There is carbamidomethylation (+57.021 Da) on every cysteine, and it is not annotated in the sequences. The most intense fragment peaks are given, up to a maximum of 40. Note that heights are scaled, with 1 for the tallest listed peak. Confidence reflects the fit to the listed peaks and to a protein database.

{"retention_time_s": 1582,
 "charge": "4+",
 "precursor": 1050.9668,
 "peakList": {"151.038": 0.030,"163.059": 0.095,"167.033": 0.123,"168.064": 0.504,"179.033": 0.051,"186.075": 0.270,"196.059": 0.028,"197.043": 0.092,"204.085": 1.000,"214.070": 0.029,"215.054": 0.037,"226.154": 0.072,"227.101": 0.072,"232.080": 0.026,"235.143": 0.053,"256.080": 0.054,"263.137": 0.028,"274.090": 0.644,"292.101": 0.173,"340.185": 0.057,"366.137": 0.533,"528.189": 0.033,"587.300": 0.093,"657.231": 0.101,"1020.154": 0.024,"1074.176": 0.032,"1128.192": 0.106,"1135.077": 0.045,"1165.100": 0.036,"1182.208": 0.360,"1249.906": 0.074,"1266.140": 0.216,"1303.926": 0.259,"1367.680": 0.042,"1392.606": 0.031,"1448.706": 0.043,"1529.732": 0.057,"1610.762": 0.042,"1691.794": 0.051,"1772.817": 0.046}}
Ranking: no reliable match
Measured neutral mass: 4199.838 Da

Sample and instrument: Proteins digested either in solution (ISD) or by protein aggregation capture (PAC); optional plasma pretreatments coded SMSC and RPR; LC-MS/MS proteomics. The protein sample was treated with trypsin for digestion. Peptides were fragmented with HCD.